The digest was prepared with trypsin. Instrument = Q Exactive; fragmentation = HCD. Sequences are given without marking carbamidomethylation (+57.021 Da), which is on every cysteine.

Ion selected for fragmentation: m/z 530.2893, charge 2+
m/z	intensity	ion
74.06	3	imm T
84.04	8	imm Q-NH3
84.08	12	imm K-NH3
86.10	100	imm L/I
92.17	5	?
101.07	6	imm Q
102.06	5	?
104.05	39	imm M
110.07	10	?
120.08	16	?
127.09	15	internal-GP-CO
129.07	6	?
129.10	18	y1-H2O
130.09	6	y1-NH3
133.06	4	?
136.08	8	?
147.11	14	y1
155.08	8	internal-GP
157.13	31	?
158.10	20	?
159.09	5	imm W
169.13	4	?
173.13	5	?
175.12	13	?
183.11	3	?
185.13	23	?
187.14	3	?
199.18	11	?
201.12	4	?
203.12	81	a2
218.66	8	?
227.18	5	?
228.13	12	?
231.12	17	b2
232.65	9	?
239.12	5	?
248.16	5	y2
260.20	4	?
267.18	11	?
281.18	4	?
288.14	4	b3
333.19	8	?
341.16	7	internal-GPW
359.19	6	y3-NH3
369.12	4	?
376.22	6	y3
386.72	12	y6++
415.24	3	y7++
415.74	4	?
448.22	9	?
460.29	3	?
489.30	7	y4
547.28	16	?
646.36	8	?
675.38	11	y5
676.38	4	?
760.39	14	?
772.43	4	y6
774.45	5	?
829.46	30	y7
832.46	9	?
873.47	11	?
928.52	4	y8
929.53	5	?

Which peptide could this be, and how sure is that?
MVGPWIQTK, probability 0.99

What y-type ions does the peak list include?
y1, y2, y3, y4, y5, y6, y7 and y8.

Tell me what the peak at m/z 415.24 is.
Assignment for m/z 415.24: y7++, i.e. the last 7 residues (GPWIQTK), charge 2+.

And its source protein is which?
Alpha-actinin-4 (Actn4, P57780), residues 661 to 669.

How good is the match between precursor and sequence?
By calculation the m/z is 530.2864, which means an error of +5.4 ppm.